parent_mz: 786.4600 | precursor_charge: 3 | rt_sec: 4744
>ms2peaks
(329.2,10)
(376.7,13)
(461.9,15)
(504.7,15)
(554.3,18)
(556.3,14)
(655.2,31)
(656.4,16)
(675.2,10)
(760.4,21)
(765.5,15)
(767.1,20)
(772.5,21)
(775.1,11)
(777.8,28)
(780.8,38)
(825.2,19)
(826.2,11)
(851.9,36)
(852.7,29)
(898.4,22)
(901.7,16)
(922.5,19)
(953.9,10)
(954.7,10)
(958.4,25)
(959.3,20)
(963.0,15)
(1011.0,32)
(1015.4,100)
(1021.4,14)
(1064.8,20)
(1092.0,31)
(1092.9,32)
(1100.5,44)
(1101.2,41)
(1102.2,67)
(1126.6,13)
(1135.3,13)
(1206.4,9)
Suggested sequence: (tmt)-VLNVPVAVIAGNRPNYLYR [firm, 99%]
PTMs: a TMT 6/10/11-plex tag on the N-terminus; Chemical formula: C106[13C]4H178N29[15N]O27; Theoretical neutral mass: 2356.3582 Da; Precursor error: -0.0 ppm; From protein: Protein O-linked-mannose beta-1,2-N-acetylglucosaminyltransferase 1 (Pomgnt1, Q91X88); Position in protein: 299-317; Order not shown by the fragments: P5-A7, I9-R13, P14-Y16
Assignments: [(1015.4, "y18++"), (851.9, "y15++"), (1011.0, "b17++"), (655.2, "b4"), (1092.0, "b18++"), (958.4, "y17++"), (767.1, "b13++"), (922.5, "b7"), (825.2, "y6"), (901.7, "y16++"), (656.4, "b4 iso1"), (461.9, "b7++"), (556.3, "b3"), (1021.4, "b8"), (826.2, "y6 iso1"), (329.2, "b1"), (953.9, "b16++")]

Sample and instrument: Taxonomy: Mus musculus. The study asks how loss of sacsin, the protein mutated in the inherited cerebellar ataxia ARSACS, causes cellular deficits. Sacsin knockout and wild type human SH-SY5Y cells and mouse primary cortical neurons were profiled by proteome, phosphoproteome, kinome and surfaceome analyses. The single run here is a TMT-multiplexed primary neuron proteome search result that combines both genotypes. Protein cleavage by trypsin. For these spectra the fragmentation method was CID. Fragment masses are of low resolution, good to about 0.5 m/z.